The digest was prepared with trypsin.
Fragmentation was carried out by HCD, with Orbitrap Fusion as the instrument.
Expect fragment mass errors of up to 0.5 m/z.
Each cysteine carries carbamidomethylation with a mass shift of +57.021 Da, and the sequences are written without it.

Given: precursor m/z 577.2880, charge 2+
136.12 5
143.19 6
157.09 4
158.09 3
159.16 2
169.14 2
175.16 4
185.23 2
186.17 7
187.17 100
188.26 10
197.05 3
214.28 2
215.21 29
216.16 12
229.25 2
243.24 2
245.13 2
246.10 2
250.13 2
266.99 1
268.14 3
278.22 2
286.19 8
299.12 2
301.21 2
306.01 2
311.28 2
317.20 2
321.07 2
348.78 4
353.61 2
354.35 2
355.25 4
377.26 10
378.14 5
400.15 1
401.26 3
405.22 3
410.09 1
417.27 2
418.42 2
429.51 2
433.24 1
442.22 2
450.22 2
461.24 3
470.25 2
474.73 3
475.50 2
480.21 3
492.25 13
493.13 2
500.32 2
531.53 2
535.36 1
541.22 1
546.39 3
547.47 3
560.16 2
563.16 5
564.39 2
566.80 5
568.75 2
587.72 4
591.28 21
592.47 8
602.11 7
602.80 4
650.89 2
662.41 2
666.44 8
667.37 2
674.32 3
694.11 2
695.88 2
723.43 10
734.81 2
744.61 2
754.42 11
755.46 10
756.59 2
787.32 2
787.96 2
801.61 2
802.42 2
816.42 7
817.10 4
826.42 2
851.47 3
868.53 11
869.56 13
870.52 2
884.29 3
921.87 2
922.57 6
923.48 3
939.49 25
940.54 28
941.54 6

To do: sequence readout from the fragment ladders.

The precursor has m/z 577.2880 and charge 2+, which gives a neutral mass of 1152.561 Da.

Stepping through the y ions from the C-terminus, beginning from water plus a proton (19.018):
y1 175.16: +156.14 = R
y3 377.26: +202.10 = a mass that would fit A + M, or D + S, or T + T
y4 492.25: +114.99 = D
y5 591.28: +99.03 = V
y6 754.42: +163.14 = Y
y7 868.53: +114.11 = N
y8 939.49: +70.96 = A
Mass difference, last y ion to MH+: 214.08 = a mass that would fit D + V, or L/I + T

b ions read from the N-terminal end; the starting point is a proton (1.007):
b2 215.21: +214.20 = a mass that would fit D + V, or L/I + T
b3 286.19: +70.98 = A

The steps fix (214.20 Da)ANYVD(202.10 Da)R, where a mass stands for residues that they leave open.

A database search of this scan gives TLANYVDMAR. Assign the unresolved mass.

TL weighs 214.132, for the gap of 214.20.
MA weighs 202.078, for the gap of 202.10.
Whole peptide: calculated 1152.560 Da, measured 1152.561.

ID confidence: confident
Peak assignments:
  187.17 a2
  215.21 b2
  939.49 y8
  591.28 y5
  492.25 y4
  754.42 y6
  868.53 y7
  377.26 y3
  592.47 y5 isotope
  286.19 b3
  136.12 Imm-Y
  175.16 y1
  851.47 y7-17
  546.39 b5-17
  268.14 b3-18
  229.25 y2-17
  493.13 y4 isotope